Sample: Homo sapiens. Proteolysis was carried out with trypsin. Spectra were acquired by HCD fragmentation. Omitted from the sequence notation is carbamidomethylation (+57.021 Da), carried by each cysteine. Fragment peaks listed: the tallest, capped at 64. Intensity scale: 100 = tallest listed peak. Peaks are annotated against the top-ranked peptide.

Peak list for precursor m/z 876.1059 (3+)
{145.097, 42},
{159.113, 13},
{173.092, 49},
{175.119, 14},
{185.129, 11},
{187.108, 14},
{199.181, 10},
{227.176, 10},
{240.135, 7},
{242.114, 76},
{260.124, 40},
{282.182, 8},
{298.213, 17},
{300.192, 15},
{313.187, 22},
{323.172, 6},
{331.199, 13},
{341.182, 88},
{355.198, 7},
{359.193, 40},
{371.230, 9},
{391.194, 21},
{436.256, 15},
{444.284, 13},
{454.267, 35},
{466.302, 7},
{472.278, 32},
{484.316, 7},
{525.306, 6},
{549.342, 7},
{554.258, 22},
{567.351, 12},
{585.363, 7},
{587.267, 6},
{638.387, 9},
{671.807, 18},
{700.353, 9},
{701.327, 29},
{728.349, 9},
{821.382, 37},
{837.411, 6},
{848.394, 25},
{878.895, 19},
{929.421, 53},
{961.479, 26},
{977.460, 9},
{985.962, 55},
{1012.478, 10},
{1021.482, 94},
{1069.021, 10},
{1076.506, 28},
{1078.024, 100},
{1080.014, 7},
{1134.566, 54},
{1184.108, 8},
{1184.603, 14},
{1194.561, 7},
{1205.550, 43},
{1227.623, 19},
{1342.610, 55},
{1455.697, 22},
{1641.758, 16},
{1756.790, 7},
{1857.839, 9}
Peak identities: 145.097 a2, 159.113 SV-CO internal, 173.092 b2, 175.119 y1, 185.129 IA internal, 187.108 SV internal, 199.181 II-CO internal, 227.176 II internal, 242.114 b3-H2O, 260.124 b3, 282.182 SVI-H2O internal, 298.213 IIA internal, 300.192 SVI internal, 331.199 a4, 341.182 b4-H2O, 359.193 b4, 371.230 ASVI internal, 391.194 y3, 444.284 a5, 454.267 b5-H2O, 472.278 b5, 554.258 y4, 567.351 b6-H2O, 585.363 b6, 638.387 b7-H2O, 671.807 y10++, 701.327 y5, 728.349 y11++, 821.382 y13++, 848.394 y6, 878.895 y14++, 929.421 y15++, 961.479 y7, 985.962 y16++, 1012.478 y17-H2O++, 1021.482 y17++, 1069.021 y18-H2O++, 1076.506 y8, 1078.024 y18++, 1134.566 y19++, 1184.108 y20++, 1184.603 y20++ M+1, 1205.550 y9, 1227.623 y21++, 1342.610 y10, 1455.697 y11, 1641.758 y13, 1756.790 y14, 1857.839 y15
Likeliest peptide: TASVIIALTDGELHEDLFFYSER, probability 0.99
Mods: none
Theoretical neutral mass: 2625.2962 Da
Explained intensity: 91%
Backbone bonds with an ion: 19 of 22
Observed mass: 2625.296 Da
Order taken from the database: T1-A2, G11-E12, S21-E22